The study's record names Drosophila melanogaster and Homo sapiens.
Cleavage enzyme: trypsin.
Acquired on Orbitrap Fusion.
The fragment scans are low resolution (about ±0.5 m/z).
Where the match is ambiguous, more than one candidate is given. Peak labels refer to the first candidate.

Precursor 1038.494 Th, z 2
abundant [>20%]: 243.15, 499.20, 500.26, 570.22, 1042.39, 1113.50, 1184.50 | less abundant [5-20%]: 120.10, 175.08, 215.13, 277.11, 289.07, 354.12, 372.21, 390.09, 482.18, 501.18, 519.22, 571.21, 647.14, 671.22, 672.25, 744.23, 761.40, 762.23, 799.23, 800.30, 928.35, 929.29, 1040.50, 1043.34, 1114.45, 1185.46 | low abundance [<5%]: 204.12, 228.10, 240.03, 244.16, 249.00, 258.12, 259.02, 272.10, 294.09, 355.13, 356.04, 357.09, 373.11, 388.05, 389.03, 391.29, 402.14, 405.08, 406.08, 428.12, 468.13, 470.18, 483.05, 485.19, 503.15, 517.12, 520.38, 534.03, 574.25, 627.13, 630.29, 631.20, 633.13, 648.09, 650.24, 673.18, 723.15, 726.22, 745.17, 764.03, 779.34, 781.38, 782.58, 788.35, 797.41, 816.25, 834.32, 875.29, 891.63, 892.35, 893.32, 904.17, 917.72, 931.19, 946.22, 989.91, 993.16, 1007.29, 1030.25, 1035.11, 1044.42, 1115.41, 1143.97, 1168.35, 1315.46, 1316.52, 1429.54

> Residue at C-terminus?
That is arginine (R).

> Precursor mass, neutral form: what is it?
The neutral mass is 2074.973 Da, from (m/z − 1.00728) × 2.

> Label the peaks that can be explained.
175.08 [y1] | 289.07 [y2] | 402.14 [y3] | 499.20 [y4] | 570.22 [y5] | 671.22 [y6] | 799.23 [y7] | 928.35 [y8] | 1042.39 [y9] | 1113.50 [y10] | 1184.50 [y11] | 1315.46 [y12] | 1429.54 [y13] | 243.15 [b2] | 390.09 [b3] | 519.22 [b4] | 647.14 [b5] | 761.40 [b6] | 892.35 [b7] | 272.10 [y2-NH3] | 482.18 [y4-NH3] | 781.38 [y7-H2O] | 744.23 [b6-NH3] | 875.29 [b7-NH3] | 946.22 [b8-NH3] | 215.13 [a2] | 120.10 [imm(F)] | 391.29 [b3 M+1] | 483.05 [y4-NH3 M+1] | 500.26 [y4 M+1] | 520.38 [b4 M+1] | 571.21 [y5 M+1] | 648.09 [b5 M+1] | 672.25 [y6 M+1] | 745.17 [b6-NH3 M+1] | 800.30 [y7 M+1] | 893.32 [b7 M+1] | 929.29 [y8 M+1] | 1043.34 [y9 M+1] | 1114.45 [y10 M+1] | 1185.46 [y11 M+1]

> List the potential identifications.
IEFEQNMAANEQTAPINR 99%

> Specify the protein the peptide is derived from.
E3 ubiquitin-protein ligase Bre1 (Bre1, Q9VRP9, Drosophila melanogaster), residues 473 to 490.

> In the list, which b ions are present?
b2, b3, b4, b5, b6 and b7.

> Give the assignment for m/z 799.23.
Peak m/z 799.23 -> y7: the last 7 residues (QTAPINR), charge 1+.

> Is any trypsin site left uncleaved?
None were missed.